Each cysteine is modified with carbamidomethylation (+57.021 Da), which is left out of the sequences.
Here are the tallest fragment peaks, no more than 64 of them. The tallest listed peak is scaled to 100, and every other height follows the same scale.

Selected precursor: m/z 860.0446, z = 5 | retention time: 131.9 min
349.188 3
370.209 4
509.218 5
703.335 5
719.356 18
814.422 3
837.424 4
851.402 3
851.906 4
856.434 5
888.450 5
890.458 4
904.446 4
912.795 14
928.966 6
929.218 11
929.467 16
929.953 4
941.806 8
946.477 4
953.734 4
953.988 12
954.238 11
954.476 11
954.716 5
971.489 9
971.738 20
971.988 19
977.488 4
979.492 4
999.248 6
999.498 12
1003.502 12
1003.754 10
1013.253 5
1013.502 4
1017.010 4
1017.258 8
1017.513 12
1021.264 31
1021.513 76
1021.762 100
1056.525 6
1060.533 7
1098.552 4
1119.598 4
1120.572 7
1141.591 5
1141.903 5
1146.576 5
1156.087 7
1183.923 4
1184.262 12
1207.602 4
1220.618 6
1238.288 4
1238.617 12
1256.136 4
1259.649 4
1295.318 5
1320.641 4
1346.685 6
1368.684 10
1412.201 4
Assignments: 349.188 (y3 +MAK); 509.218 (y4 +C); 719.356 (y6 +PI); 946.477 (y8 +NL); 1003.502 (y9 +G); 1207.602 (y11 +GF); 1056.525 (y18 2+); 1120.572 (y19 2+ +K); 1156.087 (y20 2+ +A); 837.424 (y22 3+ +AQ); 1368.684 (y24 2+ +PE); 912.795 (y24 3+); 1412.201 (y25 2+ +S); 941.806 (y25 3+); 979.492 (y26 3+ +L); 1183.923 (y32 3+); 1238.288 (y33 3+ +Y); 929.467 (b18 2+); 1098.552 (b30 3+); 856.434 (prec-H2O 5+); 370.209 (internal-AQAV); 1184.262 (y32 3+ M+1); 1238.617 (y33 3+ M+1)
Best candidate: TIAQAVYGAKDIELSPEAQAKIDRYTQQGFGNLPICMAK (0.90)
Bonds covered: 16 of 38; Protein's organism: Homo sapiens; Measured neutral mass: 4295.187 Da; Order not fixed by the main ion series: T1-V6, G8-E13, P16-E17, I22-Q28, G29-F30, N32-L33, P34-I35, M37-K39

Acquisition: Species listed for the study: Homo sapiens and Mus musculus. The proteins underwent trypsin digestion. The experiment used Q Exactive as its mass spectrometer.